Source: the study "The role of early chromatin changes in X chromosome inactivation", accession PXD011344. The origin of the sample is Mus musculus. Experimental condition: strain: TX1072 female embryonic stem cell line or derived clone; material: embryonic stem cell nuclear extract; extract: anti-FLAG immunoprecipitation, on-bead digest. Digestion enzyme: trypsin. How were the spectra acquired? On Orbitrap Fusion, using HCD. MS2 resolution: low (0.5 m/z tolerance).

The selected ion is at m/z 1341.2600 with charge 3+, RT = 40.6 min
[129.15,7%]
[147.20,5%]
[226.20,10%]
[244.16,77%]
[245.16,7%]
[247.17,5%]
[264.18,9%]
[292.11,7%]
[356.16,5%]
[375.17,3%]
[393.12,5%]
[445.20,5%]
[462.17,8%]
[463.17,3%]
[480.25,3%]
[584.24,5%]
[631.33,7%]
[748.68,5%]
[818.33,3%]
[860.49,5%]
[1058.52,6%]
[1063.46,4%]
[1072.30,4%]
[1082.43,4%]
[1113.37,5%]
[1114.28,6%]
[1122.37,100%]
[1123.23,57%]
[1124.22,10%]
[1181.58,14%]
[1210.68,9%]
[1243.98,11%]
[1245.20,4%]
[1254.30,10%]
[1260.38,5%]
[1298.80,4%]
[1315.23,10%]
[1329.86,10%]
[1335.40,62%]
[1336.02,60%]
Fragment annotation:
y1 +K	147.20
y2 +P	244.16
y7	631.33
y10 +GGD	860.49
y33(3+)	1181.58
y34(3+) +S	1210.68
y35(3+) +T	1243.98
b2 +QY	292.11
b3 +T	393.12
b4 +S	480.25
b9	1063.46
y1-18	129.15
y2-18	226.20
b3-18	375.17
b4-18	462.17
b7-17	818.33
a2	264.18
b35-17(3+) or b35-18(3+)	1254.30
Best candidate: QYTSPEEIDAQLQAEKQKANEEDEQEEGGDGASGDPK as its M+1 isotope
How sure: less likely
Other possibilities: QYTSPEEIDAQLQAEKQKAN(+0.98)EEDEQEEGGDGASGDPK (less likely); QYTSPEEIDAQLQAEKQKANEEDEQ(+0.98)EEGGDGASGDPK (less likely)
Precursor neutral mass: 4020.758 Da (M+1 peak)